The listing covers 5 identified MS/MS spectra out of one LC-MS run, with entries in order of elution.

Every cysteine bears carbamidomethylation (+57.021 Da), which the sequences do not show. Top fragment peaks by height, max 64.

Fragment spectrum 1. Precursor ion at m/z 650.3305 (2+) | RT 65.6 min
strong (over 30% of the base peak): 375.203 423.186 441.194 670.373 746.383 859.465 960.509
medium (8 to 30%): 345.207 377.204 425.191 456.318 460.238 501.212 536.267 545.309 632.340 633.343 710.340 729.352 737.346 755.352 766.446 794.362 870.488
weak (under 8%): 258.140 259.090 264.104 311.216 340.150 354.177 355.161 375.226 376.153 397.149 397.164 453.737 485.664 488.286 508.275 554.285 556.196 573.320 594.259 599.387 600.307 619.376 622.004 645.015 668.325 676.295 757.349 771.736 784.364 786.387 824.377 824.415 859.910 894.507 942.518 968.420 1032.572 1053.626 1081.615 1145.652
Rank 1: (pyro)-QEVTLNSGIPMK [firm, 99%]
Molecular formula: C56H94N14O19S
Calculated mass: 1298.6540 Da
Stretches of unproven order: Q1-V3, P10-K12
Peak labels:
340.150	b3+
375.203	y3+
423.186	b4-H2O+
441.194	b4+
488.286	y4+
536.267	b5-H2O+
545.309	y5+
554.285	b5+
632.340	y6+
668.325	b6+
729.352	y7-NH3+
737.346	b7-H2O+
746.383	y7+
755.352	b7+
794.362	b8-H2O+
859.465	y8+
942.518	y9-H2O+
960.509	y9+

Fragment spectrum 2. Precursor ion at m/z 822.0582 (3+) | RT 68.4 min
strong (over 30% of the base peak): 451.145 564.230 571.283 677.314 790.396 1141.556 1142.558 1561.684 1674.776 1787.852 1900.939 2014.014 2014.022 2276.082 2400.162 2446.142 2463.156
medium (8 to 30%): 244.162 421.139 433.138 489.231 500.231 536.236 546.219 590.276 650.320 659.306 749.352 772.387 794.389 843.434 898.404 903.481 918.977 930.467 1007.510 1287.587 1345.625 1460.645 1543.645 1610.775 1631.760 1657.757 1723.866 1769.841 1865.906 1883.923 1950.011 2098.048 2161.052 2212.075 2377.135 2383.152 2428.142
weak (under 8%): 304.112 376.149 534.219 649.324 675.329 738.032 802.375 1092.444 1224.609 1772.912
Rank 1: STDM(ox)IILLTDGM(ox)PNSGEYHLPK [firm, 99%]
Molecular formula: C106H170N26O37S2
Calculated mass: 2463.1662 Da
Stretches of unproven order: G11-M12, P13-N14, G16-L20, P21-K22
Peak labels:
244.162	y2+
304.112	b3+
376.149	internal-DM(ox)I
421.139	internal-TDGM(ox)
433.138	b4-H2O+
451.145	b4+
489.231	internal-DM(ox)II
500.231	b5-CH4SO+
536.236	a5+
546.219	b5-H2O+
564.230	b5+
571.283	y10++
649.324	a6+
659.306	b6-H2O+
677.314	b6+
772.387	b7-H2O+
790.396	b7+
843.434	y7+
903.481	b8+
930.467	y8+
1007.510	y18++
1141.556	y10+
1345.625	y12+
1460.645	y13+
1561.684	y14+
1610.775	y15-CH4SO+
1657.757	y15-NH3+
1674.776	y15+
1723.866	y16-CH4SO+
1769.841	y16-H2O+
1787.852	y16+
1883.923	y17-NH3+
1900.939	y17+
1950.011	y18-CH4SO+
2014.022	y18+
2161.052	y19+
2212.075	y20-CH4SO+
2276.082	y20+
2377.135	y21+

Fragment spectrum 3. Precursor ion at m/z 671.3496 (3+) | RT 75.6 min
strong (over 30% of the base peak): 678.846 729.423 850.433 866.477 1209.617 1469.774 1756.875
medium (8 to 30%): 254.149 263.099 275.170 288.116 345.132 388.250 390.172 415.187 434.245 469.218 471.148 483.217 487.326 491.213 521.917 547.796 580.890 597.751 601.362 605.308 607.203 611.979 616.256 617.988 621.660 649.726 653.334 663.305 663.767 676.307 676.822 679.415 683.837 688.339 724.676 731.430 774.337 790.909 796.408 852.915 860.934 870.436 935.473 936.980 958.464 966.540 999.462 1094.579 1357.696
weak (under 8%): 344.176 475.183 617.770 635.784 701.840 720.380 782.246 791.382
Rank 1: AAIGTELFDEVHQNVLGAK [firm, 99%]
Molecular formula: C89H142N24O29
Calculated mass: 2011.0375 Da
Stretches of unproven order: T5-E6, E10-V11, G17-K19
Peak labels:
263.099	internal-FD
275.170	y3+
288.116	internal-GTE
388.250	y4+
487.326	y5+
491.213	internal-FDEV
547.796	y10++
601.362	y6+
605.308	y11++
678.846	y12++
729.423	y7+
790.909	y14-H2O++
791.382	y14-NH3++
850.433	y15++
860.934	b16-NH3++
866.477	y8+
870.436	y16-NH3++
935.473	y17++
1094.579	y10+
1209.617	y11+
1469.774	y13+
1756.875	y16+

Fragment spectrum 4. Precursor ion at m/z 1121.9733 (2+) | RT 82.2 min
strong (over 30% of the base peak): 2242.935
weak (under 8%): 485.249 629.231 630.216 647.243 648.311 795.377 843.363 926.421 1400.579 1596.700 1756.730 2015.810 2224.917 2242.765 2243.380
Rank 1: LNDGSCPVDETEMFYYFR [good, 90%]
Molecular formula: C99H139N23O33S2
Calculated mass: 2241.9347 Da
Stretches of unproven order: L1-N2, D3-S5, P7-V8, D9-E12, Y16-R18
Peak labels:
485.249	y3+
629.231	b6-H2O+
630.216	b6-NH3+
647.243	b6+
648.311	y4+
795.377	y5+
843.363	b8+
926.421	y6+
1400.579	y10+
1596.700	y12+
1756.730	y13+
2015.810	y16+
2242.935	parent+

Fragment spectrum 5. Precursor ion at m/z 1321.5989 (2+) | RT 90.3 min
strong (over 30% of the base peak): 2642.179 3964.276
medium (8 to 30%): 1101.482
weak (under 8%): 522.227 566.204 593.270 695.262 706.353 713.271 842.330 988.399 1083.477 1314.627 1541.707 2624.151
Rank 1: TFDSDFFQLPSTCNYLLASQCK [good, 90%]
Molecular formula: C117H172N28O38S2
Calculated mass: 2641.1829 Da
Stretches of unproven order: T1-D5, F7-Q8, P10-L16, S19-K22
Peak labels:
522.227	y4+
566.204	b5+
593.270	y5+
695.262	b6-H2O+
706.353	y6+
713.271	b6+
842.330	b7-H2O+
988.399	b8+
1083.477	b9-H2O+
1101.482	b9+
1541.707	y13+
2642.179	parent+

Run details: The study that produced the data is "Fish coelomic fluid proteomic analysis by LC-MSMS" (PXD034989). Enzymatic digestion was performed using trypsin. Which instrument? timsTOF Pro.